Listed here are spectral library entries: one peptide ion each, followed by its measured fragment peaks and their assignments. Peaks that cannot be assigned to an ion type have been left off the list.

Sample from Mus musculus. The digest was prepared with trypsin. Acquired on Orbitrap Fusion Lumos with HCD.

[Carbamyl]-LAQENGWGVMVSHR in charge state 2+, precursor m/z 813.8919
129.102 ... 35 (a1)
157.097 ... 37 (b1)
175.119 ... 28 (y1)
200.103 ... 25 (internal AQ)
228.134 ... 24 (b2)
312.179 ... 17 (y2)
329.146 ... 19 (internal AQE)
356.192 ... 16 (b3)
399.210 ... 70 (y3)
485.236 ... 15 (b4)
498.279 ... 36 (y4)
629.319 ... 59 (y5)
691.820 ... 24 (y12-17^2)
727.337 ... 12 (y13-17^2)
735.855 ... 16 (y13^2)
736.356 ... 20 (y13^2+i)
785.405 ... 100 (y7)
805.383 ... 15 (p-17^2)
971.486 ... 41 (y8)
1028.523 ... 58 (y9)
1142.556 ... 73 (y10)
1254.570 ... 22 (y11-17)
1271.590 ... 49 (y11)
Confidence: high, 90%

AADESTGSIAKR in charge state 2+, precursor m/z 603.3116
143.081 ... 31 (b2)
175.119 ... 33 (y1)
199.071 ... 8 (internal ES-18)
217.082 ... 16 (internal ES)
245.077 ... 39 (internal DE)
258.109 ... 49 (b3)
316.115 ... 10 (internal ADE)
332.109 ... 14 (internal DES)
374.251 ... 18 (y3)
387.150 ... 10 (b4)
410.238 ... 10 (y8^2)
465.755 ... 25 (y9-18^2)
474.761 ... 29 (y9^2)
487.336 ... 9 (y4)
532.272 ... 58 (y10^2)
567.790 ... 27 (y11^2)
574.369 ... 14 (y5)
594.307 ... 16 (p-18^2)
631.388 ... 69 (y6)
732.437 ... 73 (y7)
819.470 ... 100 (y8)
948.512 ... 29 (y9)
1063.541 ... 54 (y10)
Confidence: very high, 99%